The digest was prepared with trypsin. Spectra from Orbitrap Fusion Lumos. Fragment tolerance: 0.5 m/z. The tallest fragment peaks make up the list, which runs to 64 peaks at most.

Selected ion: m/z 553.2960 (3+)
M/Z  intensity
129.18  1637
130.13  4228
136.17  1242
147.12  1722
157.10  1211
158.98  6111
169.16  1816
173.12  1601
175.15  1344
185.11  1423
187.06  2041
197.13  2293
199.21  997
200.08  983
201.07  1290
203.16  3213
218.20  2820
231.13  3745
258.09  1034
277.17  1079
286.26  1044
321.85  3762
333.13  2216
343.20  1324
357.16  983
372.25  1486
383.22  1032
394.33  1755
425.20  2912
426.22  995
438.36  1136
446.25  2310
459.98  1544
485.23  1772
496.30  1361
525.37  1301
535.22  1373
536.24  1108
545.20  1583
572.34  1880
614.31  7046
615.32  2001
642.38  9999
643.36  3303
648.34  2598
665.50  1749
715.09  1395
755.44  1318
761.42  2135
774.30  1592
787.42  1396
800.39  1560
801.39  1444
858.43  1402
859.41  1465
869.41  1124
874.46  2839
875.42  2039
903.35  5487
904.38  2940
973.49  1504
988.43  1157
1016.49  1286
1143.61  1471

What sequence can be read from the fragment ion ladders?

Converting the precursor at m/z 553.2960 (3+) to neutral mass gives 1656.866 Da.

y series from the C-terminal end, starting value H2O + H+ (19.018):
y1 147.12: +128.10 = K/Q
y2 218.20: +71.08 = A
y3 333.13: +114.93 = D
y4 446.25: +113.12 = L/I
y5 545.20: +98.95 = V
y6 642.38: +97.18 = P
y7 755.44: +113.06 = L/I
y8 858.43: +102.99 = C
Subtracting the last y ion from MH+: 799.44 = a stretch of undetermined residues

Start at 1.007 (a proton) and follow the b series from the N-terminus:
b? 372.25: +371.24 = a stretch of undetermined residues
b? 485.23: +112.98 = L/I
b? 614.31: +129.08 = E
b? 800.39: +186.08 = W
b? 903.35: +102.96 = C
b? 1016.49: +113.14 = L/I

Reading, N- to C-terminus: (371.24 Da)LEWCLPVLDA(K/Q) (unresolved stretches are given as masses). L = Leu or Ile.

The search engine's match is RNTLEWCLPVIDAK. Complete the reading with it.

The gap of 371.24 is RNT, calculated 371.192.
The whole peptide comes to 1656.866 Da, against 1656.866 measured.

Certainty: 99%
Peak annotations: a1 or y1-18 129.18 | b2^2 136.17 | y1 147.12 | imm(W) 158.98 | y2-17 201.07 | y2 218.20 | y6^2 321.85 | y3 333.13 | b3 372.25 | y4 446.25 | b4 485.23 | y5 545.20 | b5 614.31 | b5 iso1 615.32 | y6 642.38 | y6 iso1 643.36 | y7 755.44 | b6 800.39 | y8 858.43 | b7 903.35 | b7 iso1 904.38 | b8 1016.49